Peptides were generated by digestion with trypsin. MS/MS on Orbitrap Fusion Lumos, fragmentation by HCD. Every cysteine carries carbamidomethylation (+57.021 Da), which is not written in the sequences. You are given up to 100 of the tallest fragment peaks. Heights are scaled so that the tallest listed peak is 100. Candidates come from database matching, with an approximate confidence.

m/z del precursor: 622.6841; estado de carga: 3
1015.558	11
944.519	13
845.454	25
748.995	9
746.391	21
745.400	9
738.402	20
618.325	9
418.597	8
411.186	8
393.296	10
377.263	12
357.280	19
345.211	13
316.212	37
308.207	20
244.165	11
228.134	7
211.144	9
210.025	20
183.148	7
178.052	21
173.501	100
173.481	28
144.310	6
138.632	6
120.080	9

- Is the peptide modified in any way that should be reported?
  The answer is no.

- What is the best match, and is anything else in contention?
  EGLEVPLIAVVQWSTPK [99%]

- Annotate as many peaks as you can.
  * 244.165 = y2
* 345.211 = y3
* 411.186 = b4-H2O
* 618.325 = y5
* 738.402 = b7
* 746.391 = y6
* 845.454 = y7
* 944.519 = y8
* 1015.558 = y9